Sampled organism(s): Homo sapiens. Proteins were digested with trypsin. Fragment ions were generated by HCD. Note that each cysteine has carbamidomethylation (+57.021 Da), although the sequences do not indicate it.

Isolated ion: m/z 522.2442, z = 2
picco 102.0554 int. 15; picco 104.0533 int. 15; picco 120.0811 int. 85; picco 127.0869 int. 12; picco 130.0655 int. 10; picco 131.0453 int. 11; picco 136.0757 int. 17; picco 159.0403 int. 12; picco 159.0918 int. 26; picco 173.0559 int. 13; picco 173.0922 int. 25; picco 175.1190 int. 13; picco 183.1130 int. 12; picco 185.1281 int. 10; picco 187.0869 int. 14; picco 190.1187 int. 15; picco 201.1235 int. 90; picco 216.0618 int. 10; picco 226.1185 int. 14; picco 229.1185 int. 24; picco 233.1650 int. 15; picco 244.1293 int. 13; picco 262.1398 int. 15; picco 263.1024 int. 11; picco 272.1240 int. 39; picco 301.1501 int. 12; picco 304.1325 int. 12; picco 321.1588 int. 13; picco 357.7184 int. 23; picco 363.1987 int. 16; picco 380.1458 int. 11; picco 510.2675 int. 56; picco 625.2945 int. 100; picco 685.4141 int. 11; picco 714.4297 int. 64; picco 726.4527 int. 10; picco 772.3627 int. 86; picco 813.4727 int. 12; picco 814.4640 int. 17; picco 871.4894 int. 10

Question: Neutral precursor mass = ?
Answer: It comes to 1042.474 Da, via (m/z − 1.00728) × 2.

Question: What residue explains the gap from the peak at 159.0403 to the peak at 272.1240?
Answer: A difference of 113.0837 is observed; it matches leucine or isoleucine (L/I), residue mass 113.0841.

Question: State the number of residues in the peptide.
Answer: It has 8 residues.

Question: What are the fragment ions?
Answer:
175.12	y1 +R
363.20	y3 +ST
510.27	y4 +F
625.29	y5 +D
772.36	y6 +F
159.04	b1 +(carb)-D
272.12	b2 +L
131.05	a1
244.13	a2
263.10	internal FD
120.08	imm F

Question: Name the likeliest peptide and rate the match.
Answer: (carb)-DLFDFSTR
Confidence: 99%